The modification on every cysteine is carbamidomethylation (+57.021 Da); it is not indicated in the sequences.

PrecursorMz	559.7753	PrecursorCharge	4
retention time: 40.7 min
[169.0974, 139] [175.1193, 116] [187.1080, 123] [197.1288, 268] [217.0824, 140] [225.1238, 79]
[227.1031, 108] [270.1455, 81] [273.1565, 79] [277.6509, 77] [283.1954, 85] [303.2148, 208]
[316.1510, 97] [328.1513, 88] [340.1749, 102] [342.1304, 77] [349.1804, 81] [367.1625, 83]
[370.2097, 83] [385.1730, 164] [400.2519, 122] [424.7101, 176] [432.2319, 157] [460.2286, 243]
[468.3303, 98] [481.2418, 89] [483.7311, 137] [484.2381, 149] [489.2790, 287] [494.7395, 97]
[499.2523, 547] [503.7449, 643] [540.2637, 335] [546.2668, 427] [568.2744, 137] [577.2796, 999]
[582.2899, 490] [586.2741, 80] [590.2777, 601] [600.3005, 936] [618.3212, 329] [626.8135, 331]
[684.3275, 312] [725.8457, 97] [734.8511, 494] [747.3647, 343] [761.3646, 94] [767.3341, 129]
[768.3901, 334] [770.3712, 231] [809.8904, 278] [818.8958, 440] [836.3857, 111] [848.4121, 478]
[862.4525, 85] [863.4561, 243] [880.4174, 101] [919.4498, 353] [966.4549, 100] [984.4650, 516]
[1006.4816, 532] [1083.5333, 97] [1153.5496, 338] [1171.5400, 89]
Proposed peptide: KGSPETPATDVFSATEEGEKR
Estimated probability: 99%
Other possibilities: none in contention
Formula: C94H150N26O37 | Precursor error: +2.9 ppm | Backbone bonds with an ion: 17 of 20 | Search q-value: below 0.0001 | Organism: Cricetulus griseus
Fragment assignments: 169.0974 b2-NH3, 175.1193 y1, 217.0824 internal TD, 227.1031 internal PE, 270.1455 internal TPA, 273.1565 b3, 303.2148 y2, 316.1510 internal TDV, 328.1513 internal PET, 340.1749 b7-H2O++, 349.1804 b7++, 370.2097 b4, 385.1730 internal PATD, 424.7101 y7++, 460.2286 y8++, 481.2418 b5-H2O, 483.7311 b10-H2O++, 484.2381 internal PATDV, 489.2790 y4, 494.7395 y9-H2O++, 499.2523 b5, 503.7449 y9++, 546.2668 y15+++, 568.2744 y10-H2O++, 577.2796 y10++, 582.2899 b6-H2O, 600.3005 b6, 618.3212 y5, 626.8135 y11++, 684.3275 y12++, 725.8457 y13-H2O++, 734.8511 y13++, 747.3647 y6, 761.3646 y14-H2O++, 768.3901 b8, 770.3712 y14++, 809.8904 b16++, 818.8958 y15++, 848.4121 y7, 919.4498 y8, 966.4549 b10-H2O, 984.4650 b10, 1006.4816 y9, 1083.5333 b11, 1153.5496 y10

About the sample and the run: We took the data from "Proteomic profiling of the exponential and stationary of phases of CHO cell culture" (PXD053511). The sample comes from Cricetulus griseus. Conditions of this sample: strain: CHO-K1GS (non-antibody producing); material: cell pellet; medium: CD FortiCHO with 4 mM L-glutamine; treatment: cycloheximide before harvest; dose: 100 µg/ml for 5 min; time: 96 h (exponential phase). The digestion used trypsin. The measurements used Orbitrap Eclipse as the mass spectrometer and HCD for fragmentation.